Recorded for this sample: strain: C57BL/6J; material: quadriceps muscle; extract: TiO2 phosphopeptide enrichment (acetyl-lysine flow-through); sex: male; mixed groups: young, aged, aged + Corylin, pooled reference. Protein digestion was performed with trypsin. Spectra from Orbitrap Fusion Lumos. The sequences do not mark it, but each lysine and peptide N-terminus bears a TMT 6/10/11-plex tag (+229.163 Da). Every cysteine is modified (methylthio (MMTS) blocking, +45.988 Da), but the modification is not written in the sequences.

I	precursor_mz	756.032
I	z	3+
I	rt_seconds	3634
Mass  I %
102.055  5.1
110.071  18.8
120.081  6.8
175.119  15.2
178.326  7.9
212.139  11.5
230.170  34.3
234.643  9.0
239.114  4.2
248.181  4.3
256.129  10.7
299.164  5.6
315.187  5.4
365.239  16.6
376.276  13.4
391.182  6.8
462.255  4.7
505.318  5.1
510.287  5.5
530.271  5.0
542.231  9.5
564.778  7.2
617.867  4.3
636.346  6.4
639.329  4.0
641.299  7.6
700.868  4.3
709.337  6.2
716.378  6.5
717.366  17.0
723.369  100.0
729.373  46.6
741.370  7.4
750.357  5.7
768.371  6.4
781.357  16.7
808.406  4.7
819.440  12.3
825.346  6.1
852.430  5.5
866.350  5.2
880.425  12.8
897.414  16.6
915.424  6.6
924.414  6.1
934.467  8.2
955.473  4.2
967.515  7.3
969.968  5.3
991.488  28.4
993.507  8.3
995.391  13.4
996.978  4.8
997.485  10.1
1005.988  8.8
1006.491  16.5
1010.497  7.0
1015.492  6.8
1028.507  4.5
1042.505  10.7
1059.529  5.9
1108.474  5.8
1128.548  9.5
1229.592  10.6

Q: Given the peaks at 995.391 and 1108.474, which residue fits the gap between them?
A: They sit 113.083 apart, and that matches leucine or isoleucine (L/I) (residue mass 113.084).

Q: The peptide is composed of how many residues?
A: It contains 16 residues.

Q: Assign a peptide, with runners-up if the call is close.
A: PNS[Phospho]EEEIVSFVEEHRR (99%)

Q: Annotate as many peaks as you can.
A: imm. E = 102.055, imm. H = 110.071, imm. F = 120.081, y1 = 175.119, tag ion = 230.170, y3²⁺ = 234.643, y4²⁺ = 299.164, b3-H3PO4 = 510.287, y8²⁺ = 530.271, y10²⁺ = 636.346, b4-H3PO4 = 639.329, y11²⁺ = 700.868, y5-NH3 = 709.337, parent-H3PO4³⁺ = 723.369, parent-NH3³⁺ = 750.357, b5-H3PO4 = 768.371, y6-NH3 = 808.406, b5 = 866.350, b6-H3PO4 = 897.414, y7-NH3 = 955.473, b6 = 995.391, b15-H3PO4²⁺ = 997.485, b7-H3PO4 = 1010.497, y8-NH3 = 1042.505, y8 = 1059.529, b7 = 1108.474

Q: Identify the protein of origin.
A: Calsequestrin-1 (Casq1, O09165), residues 246 to 261.